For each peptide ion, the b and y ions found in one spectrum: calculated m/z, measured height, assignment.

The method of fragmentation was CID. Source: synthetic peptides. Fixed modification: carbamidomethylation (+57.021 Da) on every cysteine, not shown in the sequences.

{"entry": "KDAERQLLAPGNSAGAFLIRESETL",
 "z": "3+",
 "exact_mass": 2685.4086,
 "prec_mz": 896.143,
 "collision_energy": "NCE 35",
 "mz": [315.166, 362.192, 421.230, 424.230, 444.209, 449.224, 477.772, 513.291, 554.306, 561.817, 578.267, 589.824, 590.328, 600.310, 618.335, 647.349, 690.865, 697.370, 726.384, 728.369, 734.368, 754.894, 790.413, 831.428, 841.453, 847.452, 863.947, 866.947, 920.489, 923.489, 954.537, 960.536, 977.031, 1025.574, 1044.060, 1055.082, 1107.604, 1119.603, 1122.111, 1122.627, 1163.119, 1178.642, 1179.648, 1186.632, 1222.151, 1227.640, 1235.663, 1278.164, 1279.664, 1293.691, 1306.700, 1380.723, 1393.732, 1451.760, 1507.775, 1508.782, 1564.797, 1579.819, 1661.849, 1732.886, 1845.970],
 "intensity": [10, 18, 22, 7, 41, 23, 70, 194, 27, 32, 22, 2, 15, 34, 37, 135, 208, 40, 381, 55, 278, 198, 503, 995, 130, 408, 417, 436, 253, 23, 302, 292, 220, 999, 31, 151, 429, 119, 89, 118, 55, 142, 97, 44, 135, 538, 530, 60, 323, 32, 146, 10, 84, 26, 29, 22, 19, 6, 124, 20, 5],
 "annotation": ["b3", "y3", "b7++", "y7++", "b4", "y4", "b8++", "b9++", "y9++", "b10++", "y5", "y10++", "b11++", "b5", "y11++", "b12++", "b13++", "y13++", "b14++", "b6", "y6", "b15++", "b16++", "y16++", "b7", "y7", "b17++", "y17++", "b18++", "y18++", "b8", "y8", "b19++", "b9", "y20++", "b20++", "y9", "b21++", "y21++", "b10", "b22++", "y10", "b11", "y22++", "y23++", "b23++", "y11", "b24++", "y24++", "b12", "y12", "b13", "y13", "b14", "y14", "b15", "y15", "b16", "y16", "y17", "y18"]}

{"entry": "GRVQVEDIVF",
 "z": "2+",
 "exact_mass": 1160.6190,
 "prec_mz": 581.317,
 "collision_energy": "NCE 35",
 "mz": [166.086, 214.130, 265.155, 313.198, 335.188, 378.239, 392.701, 441.257, 449.243, 493.266, 498.777, 540.325, 552.806, 622.308, 669.368, 721.377, 784.395, 849.435, 897.479, 948.504, 996.547],
 "intensity": [11, 2, 63, 2, 1, 4, 2, 14, 189, 8, 999, 18, 65, 11, 22, 5, 18, 2, 195, 2, 114],
 "annotation": ["y1", "b2", "y2", "b3", "b6++", "y3", "b7++", "b4", "b8++", "y4", "b9++", "b5", "y9++", "y5", "b6", "y6", "b7", "y7", "b8", "y8", "b9"]}

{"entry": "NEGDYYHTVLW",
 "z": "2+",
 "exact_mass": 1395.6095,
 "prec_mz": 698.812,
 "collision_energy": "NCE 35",
 "mz": [205.097, 244.093, 301.114, 318.181, 328.182, 416.141, 417.250, 440.167, 490.691, 491.245, 518.297, 540.225, 577.269, 579.205, 596.767, 641.791, 655.356, 742.268, 818.420, 879.327, 980.374, 981.483, 1079.443, 1096.510, 1153.531, 1192.527, 1282.574],
 "intensity": [334, 150, 40, 678, 88, 101, 56, 80, 50, 50, 83, 442, 131, 406, 893, 133, 239, 47, 296, 63, 56, 140, 881, 49, 358, 999, 4],
 "annotation": ["y1", "b2", "b3", "y2", "y5++", "b4", "y3", "b7++", "b8++", "y7++", "y4", "b9++", "y9++", "b5", "b10++", "y10++", "y5", "b6", "y6", "b7", "b8", "y7", "b9", "y8", "y9", "b10", "y10"]}

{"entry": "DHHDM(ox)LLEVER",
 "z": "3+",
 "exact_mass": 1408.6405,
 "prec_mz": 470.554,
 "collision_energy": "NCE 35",
 "mz": [175.119, 195.580, 202.119, 253.093, 266.640, 304.162, 323.182, 326.611, 379.724, 383.153, 390.152, 403.230, 439.695, 453.242, 504.216, 505.179, 510.755, 532.273, 553.750, 579.285, 618.272, 645.357, 652.214, 758.441, 765.298, 878.383, 905.476, 1007.425, 1020.503, 1106.494],
 "intensity": [60, 1, 6, 39, 10, 80, 89, 172, 18, 486, 29, 358, 788, 63, 305, 70, 14, 999, 60, 38, 27, 304, 113, 57, 253, 32, 2, 9, 1, 1],
 "annotation": ["y1", "b3++", "y3++", "b2", "y4++", "y2", "y5++", "b5++", "y6++", "b6++", "b3", "y3", "b7++", "y7++", "b8++", "b4", "y8++", "y4", "b9++", "y9++", "b10++", "y5", "b5", "y6", "b6", "b7", "y7", "b8", "y8", "b9"]}

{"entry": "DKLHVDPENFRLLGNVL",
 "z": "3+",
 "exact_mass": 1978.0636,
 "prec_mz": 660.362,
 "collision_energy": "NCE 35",
 "mz": [231.170, 244.129, 297.174, 345.213, 354.687, 357.213, 402.235, 403.214, 466.290, 467.735, 494.272, 515.319, 523.311, 524.757, 593.341, 598.291, 628.403, 636.359, 676.341, 693.872, 708.367, 732.883, 743.407, 784.504, 789.425, 805.420, 811.936, 817.936, 868.478, 874.958, 924.492, 931.572, 932.526, 934.463, 1045.615, 1048.506, 1174.658, 1195.574, 1271.711, 1386.738],
 "intensity": [17, 2, 3, 4, 19, 3, 22, 5, 2, 20, 11, 10, 4, 15, 16, 17, 44, 93, 26, 13, 82, 50, 10, 8, 356, 3, 6, 81, 13, 999, 876, 7, 4, 8, 6, 2, 1, 1, 3, 1],
 "annotation": ["y2", "b2", "b5++", "y3", "b6++", "b3", "y4", "b7++", "y8++", "b8++", "b4", "y5", "y9++", "b9++", "b5", "b10++", "y6", "y11++", "b11++", "y12++", "b6", "b12++", "y13++", "y7", "b13++", "b7", "y14++", "b14++", "y15++", "b15++", "b16++", "y8", "y16++", "b8", "y9", "b9", "y10", "b10", "y11", "y12"]}